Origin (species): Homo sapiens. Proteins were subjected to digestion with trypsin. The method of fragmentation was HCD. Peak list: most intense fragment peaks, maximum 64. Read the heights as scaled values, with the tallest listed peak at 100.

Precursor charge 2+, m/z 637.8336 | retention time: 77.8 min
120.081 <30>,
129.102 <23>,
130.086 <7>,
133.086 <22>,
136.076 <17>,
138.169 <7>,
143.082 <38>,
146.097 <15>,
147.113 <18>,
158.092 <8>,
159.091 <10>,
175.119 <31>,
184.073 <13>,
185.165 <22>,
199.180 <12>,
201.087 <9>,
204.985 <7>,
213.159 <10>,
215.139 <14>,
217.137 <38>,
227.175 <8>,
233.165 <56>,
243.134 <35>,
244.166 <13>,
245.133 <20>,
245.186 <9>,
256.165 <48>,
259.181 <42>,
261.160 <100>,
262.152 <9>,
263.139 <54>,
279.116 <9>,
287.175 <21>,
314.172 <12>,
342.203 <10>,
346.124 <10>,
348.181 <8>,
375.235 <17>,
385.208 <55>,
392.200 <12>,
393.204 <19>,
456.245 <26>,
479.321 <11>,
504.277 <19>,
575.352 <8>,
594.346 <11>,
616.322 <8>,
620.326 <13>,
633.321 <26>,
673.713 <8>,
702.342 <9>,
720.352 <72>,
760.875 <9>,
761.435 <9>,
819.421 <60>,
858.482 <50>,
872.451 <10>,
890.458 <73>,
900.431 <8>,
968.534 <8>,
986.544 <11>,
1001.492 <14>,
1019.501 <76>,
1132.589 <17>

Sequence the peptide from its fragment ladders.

Precursor m/z = 637.8336, charge = 2+, neutral mass = 1273.653 Da.

y series, read from the C-terminus, beginning at water plus a proton (19.018):
y1 175.119: +156.101 = R
y2 262.152: +87.033 = S
y3 375.235: +113.083 = L/I
y4 504.277: +129.042 = E
y5 633.321: +129.044 = E
y6 720.352: +87.031 = S
y7 819.421: +99.069 = V
y8 890.458: +71.037 = A
y9 1019.501: +129.043 = E
y10 1132.589: +113.088 = L/I
From the final y ion to the whole peptide (MH+): 142.07 = possibly A + A

Reading from the N-terminal end, the b series starts at a proton (1.007):
b? 143.082: +142.075 = possibly A + A
b? 256.165: +113.083 = L/I
b? 385.208: +129.043 = E
b? 456.245: +71.037 = A
b? 900.431: +444.186 = a gap of unknown composition
Step from the final b ion to the whole peptide (MH+ - H2O): 356.22 = a gap of unknown composition

Putting the steps together: (142.075 Da)LEAVSEELSR. This is not a full sequence. Leu and Ile weigh the same, so both are written L.

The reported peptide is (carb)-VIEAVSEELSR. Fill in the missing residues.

142.075: (carb)-V, 142.074 by calculation
Peptide mass: 1273.651 Da (calculated).

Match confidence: 99%
Ion assignments:
143.082	b(1)
158.092	y(1)-NH3
175.119	y(1)
201.087	int EA
215.139	int IE-CO
243.134	int IE
256.165	b(2)
262.152	y(2)
314.172	int IEA
346.124	int SEE
375.235	y(3)
385.208	b(3)
456.245	b(4)
504.277	y(4)
633.321	y(5)
702.342	y(6)-H2O
720.352	y(6)
819.421	y(7)
872.451	y(8)-H2O
890.458	y(8)
900.431	b(8)
1001.492	y(9)-H2O
1019.501	y(9)
1132.589	y(10)